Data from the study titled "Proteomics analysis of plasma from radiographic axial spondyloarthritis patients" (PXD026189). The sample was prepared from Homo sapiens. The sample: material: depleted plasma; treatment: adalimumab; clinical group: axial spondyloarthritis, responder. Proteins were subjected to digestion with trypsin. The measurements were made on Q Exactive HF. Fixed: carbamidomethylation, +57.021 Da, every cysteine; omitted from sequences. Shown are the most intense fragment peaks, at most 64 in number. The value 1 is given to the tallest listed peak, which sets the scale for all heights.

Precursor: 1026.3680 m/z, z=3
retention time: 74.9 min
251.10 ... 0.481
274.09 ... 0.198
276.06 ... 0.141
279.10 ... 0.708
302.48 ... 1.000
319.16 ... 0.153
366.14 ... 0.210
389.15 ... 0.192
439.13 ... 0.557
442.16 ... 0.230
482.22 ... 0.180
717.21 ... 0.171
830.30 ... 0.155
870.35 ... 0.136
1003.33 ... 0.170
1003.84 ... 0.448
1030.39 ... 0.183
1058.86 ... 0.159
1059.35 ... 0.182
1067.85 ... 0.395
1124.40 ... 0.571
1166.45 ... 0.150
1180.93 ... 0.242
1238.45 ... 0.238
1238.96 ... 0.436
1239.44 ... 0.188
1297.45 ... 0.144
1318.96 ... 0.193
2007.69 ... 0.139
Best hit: YDYCDILECEEECMHCSGEN[Deamidated]YDGK
Assignment confidence: probable
Modified residues: deamidation on N20; Calculated monoisotopic mass: 3076.0813 Da; Precursor mass error: +0.3 ppm; Bond coverage: 11 of 23; Protein: Plasminogen (PLG, P00747); Order not shown by the fragments: Y1-D2, C9-H15, S17-N20, D22-K24
Matched peaks: 251.10 = a(2), 276.06 = int CD, 279.10 = b(2), 319.16 = y(3), 389.15 = int CDI, 439.13 = int DYC, 442.16 = b(3), 482.22 = y(4), 717.21 = b(5), 830.30 = b(6), 870.35 = y(8), 1003.33 = y(16)^2, 1030.39 = y(9), 1058.86 = y(17)-H2O^2, 1059.35 = y(17)-NH3^2, 1067.85 = y(17)^2, 1124.40 = y(18)^2, 1180.93 = y(19)^2, 1238.45 = y(20)^2, 1238.96 = y(20)^2 iso1